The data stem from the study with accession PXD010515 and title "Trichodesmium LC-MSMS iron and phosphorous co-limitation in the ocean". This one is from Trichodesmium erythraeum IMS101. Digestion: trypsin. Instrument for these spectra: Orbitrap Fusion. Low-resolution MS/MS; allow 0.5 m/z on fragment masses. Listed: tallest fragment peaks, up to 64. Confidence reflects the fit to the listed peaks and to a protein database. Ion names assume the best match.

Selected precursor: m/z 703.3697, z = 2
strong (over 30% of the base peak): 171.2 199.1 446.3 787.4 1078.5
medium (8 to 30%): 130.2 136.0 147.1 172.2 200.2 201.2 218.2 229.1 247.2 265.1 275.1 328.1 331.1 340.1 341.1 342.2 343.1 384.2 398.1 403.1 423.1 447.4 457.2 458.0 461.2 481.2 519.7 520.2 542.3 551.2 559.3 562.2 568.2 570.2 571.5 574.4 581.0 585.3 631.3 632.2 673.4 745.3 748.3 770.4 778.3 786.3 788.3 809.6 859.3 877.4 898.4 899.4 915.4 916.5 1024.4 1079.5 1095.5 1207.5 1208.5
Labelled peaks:
136.0,imm. Y
147.1,y1
171.2,a2
199.1,b2
218.2,y2
328.1,b3
331.1,y3
446.3,y4
447.4,y4 isotope
542.3,y5-NH3
559.3,y5
673.4,y6
770.4,y7-NH3
787.4,y7
788.3,y7 isotope
915.4,y8
916.5,y8 isotope
1078.5,y9
1079.5,y9 isotope
1207.5,y10
1208.5,y10 isotope
Peptide candidates:
- VVEYQNNLDIAK: 99%
Mods: none; Monoisotopic mass: 1404.7249 Da; From protein: Uncharacterized protein (Tery_0213, Q119X2); Position in protein: 299-310; Precursor neutral mass: 1404.725 Da; Order not shown by the fragments: none